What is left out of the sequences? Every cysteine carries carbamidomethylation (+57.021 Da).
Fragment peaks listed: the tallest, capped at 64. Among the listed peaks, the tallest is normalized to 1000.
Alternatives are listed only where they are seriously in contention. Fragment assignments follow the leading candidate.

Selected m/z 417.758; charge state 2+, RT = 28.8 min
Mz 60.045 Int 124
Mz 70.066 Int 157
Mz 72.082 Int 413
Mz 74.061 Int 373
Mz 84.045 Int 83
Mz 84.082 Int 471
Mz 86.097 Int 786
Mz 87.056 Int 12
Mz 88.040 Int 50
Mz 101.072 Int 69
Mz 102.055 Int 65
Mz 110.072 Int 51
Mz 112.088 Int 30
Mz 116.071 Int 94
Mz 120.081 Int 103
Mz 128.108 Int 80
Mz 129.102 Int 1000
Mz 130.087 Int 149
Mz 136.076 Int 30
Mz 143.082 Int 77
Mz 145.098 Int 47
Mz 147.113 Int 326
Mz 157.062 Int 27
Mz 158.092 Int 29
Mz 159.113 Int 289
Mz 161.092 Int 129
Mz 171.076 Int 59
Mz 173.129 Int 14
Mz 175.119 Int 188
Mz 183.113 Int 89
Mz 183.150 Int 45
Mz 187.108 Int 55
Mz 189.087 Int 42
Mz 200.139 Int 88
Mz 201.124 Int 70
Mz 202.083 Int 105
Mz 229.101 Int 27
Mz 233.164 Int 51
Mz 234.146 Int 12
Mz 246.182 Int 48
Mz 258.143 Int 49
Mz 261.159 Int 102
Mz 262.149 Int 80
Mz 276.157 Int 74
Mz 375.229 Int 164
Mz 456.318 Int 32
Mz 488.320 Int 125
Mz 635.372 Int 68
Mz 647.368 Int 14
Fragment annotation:
* 72.082 = imm(V)
* 84.045 = imm(E-H2O)
* 84.082 = imm(K-NH3)
* 86.097 = imm(L/I)
* 102.055 = imm(E)
* 120.081 = imm(F)
* 129.102 = y1-H2O
* 130.087 = y1-NH3
* 147.113 = y1
* 183.113 = b2-NH3
* 200.139 = b2
* 258.143 = y2-H2O
* 276.157 = y2
* 375.229 = y3
* 488.320 = int(KFIV)
* 635.372 = y5
Rank 1: AKFIVEK 0.85 or other 0.15
Modified residues: none
Calculated mass: 833.5011 Da
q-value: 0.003
Order not shown by the fragments: A1-K2, F3-I4

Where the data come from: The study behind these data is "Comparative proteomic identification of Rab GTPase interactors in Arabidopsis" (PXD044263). The sample was obtained from Arabidopsis thaliana. The sample: strain: Col-0; material: roots; treatment: naphthyl acetic acid; dose: 5 µM; time: 3 days after treatment (17 days growth); medium: 0.3x Murashige and Skoog, 1% sucrose, liquid; extract: anti-GFP co-immunoprecipitation of crosslinked microsomes. The protein sample was treated with trypsin for digestion. Note that the instrument was Q Exactive.